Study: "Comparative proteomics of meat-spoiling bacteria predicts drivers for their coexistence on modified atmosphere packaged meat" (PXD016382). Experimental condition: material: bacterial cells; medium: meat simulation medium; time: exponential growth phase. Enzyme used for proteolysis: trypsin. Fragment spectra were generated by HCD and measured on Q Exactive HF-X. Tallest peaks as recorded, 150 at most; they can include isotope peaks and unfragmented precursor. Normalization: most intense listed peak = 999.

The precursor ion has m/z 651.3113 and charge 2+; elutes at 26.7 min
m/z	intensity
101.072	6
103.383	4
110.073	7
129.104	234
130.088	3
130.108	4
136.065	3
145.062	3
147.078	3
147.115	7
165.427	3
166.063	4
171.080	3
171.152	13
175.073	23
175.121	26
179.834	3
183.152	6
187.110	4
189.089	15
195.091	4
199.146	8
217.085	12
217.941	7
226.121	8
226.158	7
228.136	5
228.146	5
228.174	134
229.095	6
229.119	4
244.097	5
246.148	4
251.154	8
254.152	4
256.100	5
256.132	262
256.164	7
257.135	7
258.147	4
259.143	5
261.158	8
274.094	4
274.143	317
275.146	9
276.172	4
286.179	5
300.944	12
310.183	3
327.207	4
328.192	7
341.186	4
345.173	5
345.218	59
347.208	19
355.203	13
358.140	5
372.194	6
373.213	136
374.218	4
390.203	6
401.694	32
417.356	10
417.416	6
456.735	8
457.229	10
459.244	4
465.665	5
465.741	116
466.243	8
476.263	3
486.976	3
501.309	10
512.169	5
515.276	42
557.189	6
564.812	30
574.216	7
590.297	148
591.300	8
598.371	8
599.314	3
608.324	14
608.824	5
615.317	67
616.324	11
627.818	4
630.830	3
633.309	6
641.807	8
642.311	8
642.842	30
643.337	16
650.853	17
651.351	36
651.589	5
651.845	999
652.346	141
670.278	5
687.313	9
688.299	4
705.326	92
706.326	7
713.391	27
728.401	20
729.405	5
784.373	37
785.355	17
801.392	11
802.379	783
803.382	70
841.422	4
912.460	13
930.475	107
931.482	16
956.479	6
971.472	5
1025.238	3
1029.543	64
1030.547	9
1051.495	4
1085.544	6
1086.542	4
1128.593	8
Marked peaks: 147.115 -> y1+, 261.158 -> y2+, 390.203 -> y3+, 615.317 -> y5+, 728.401 -> y6+, 971.472 -> y8+, 1085.544 -> y9+, 217.085 -> b2+, 574.216 -> b5+, 130.088 -> y1-NH3+, 372.194 -> y3-H2O+, 557.189 -> b5-NH3+, 670.278 -> b6-NH3+, 189.089 -> a2+, 101.072 -> imm Q, 616.324 -> y5+ iso1, 729.405 -> y6+ iso1, 1086.542 -> y9+ iso1
Peptide: SENNELPQENK
Estimated probability: 90%
Modified residues: none
Formula: C52H84N16O23
Precursor mass error: +14.2 ppm
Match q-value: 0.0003
Protein's organism: Leuconostoc gasicomitatum
Residues whose order the peaks leave open: S1-E2, N4-E5, P7-Q8